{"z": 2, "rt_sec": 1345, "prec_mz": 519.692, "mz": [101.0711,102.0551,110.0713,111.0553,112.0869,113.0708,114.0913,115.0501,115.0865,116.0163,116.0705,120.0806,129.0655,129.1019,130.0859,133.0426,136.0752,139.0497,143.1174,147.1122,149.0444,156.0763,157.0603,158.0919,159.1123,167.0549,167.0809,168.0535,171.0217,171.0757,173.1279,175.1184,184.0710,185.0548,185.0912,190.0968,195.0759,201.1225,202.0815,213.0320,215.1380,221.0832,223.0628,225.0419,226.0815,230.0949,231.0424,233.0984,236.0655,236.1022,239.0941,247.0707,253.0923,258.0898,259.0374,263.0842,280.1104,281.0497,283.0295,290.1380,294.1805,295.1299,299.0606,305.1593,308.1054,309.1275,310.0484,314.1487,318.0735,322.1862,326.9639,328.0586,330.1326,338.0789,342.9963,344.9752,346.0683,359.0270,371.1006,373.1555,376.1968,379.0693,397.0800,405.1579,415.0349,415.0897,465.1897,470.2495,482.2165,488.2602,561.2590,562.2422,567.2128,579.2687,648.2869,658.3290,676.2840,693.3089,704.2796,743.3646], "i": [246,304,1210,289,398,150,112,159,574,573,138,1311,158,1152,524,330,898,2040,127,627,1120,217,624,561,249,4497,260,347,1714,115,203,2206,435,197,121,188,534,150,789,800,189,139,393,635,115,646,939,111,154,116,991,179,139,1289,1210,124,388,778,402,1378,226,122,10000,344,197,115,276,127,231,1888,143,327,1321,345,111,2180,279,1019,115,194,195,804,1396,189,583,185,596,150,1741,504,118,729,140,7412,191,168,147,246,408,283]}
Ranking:
- C[Pyro-carbamidomethyl]DSNPC[Carbamidomethyl]FR	0.75
Identified fragments: {"immonium R-NH3": 112.09, "a_1": 116.02, "immonium F": 120.08, "immonium C(cam)": 133.04, "y_1-NH3": 158.09, "y_1": 175.12, "a_2": 231.04, "b_2": 259.04, "y_4++": 290.14, "y_2-NH3": 305.16, "a_3": 318.07, "y_2": 322.19, "b_3-H2O": 328.06, "b_3": 346.07, "internal-PC[Carbamidomethyl]F": 405.16, "y_3-NH3": 465.19, "y_3": 482.22, "y_4-H2O": 561.26, "y_4-NH3": 562.24, "y_4": 579.27, "y_5-NH3": 676.28, "y_5": 693.31}

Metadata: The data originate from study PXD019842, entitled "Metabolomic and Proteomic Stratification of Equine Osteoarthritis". The sample comes from Equus caballus. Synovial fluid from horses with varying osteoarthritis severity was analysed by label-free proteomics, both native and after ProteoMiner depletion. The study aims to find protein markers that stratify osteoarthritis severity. Conditions of this sample: material: synovial fluid; extract: ProteoMiner depleted. Proteins were cut into peptides with trypsin. These spectra were measured on Q Exactive.